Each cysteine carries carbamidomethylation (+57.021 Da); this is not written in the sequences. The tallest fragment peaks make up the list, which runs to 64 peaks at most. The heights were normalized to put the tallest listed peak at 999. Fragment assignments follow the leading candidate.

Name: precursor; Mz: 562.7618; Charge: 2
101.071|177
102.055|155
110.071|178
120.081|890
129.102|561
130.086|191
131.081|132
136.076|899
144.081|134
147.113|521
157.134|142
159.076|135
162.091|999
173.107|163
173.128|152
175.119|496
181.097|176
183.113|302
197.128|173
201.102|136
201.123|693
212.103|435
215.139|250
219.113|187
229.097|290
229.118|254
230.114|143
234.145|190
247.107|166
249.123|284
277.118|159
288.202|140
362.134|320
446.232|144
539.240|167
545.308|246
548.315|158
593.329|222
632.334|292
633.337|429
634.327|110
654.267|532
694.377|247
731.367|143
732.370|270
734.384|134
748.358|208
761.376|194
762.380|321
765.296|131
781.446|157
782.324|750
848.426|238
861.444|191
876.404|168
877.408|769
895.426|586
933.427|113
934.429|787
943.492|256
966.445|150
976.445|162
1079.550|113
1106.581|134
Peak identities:
y(1)	175.12
y(4)	539.24
y(5)	654.27
y(6)	782.32
y(8)	966.45
b(2)	159.08
b(3)	230.11
y(6)-NH3	765.30
b(3)-H2O	212.10
a(2)	131.08
imm Q	101.07
imm F	120.08
Putative IDs:
- ASALQDFCGR	very high, 99%
Modifications: only the fixed ones
Theoretical neutral mass: 1123.5080 Da
Mass error: +0.9 ppm
Share of listed intensity explained: 22%
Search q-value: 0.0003
Neutral mass: 1123.509 Da
Order taken from the database: A1-S2, F7-G9

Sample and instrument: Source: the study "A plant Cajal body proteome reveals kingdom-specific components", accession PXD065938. Sample origin: Nicotiana benthamiana. The digesting enzyme was trypsin. Processing: isotope clusters collapsed and converted to charge 1; other peaks left as measured.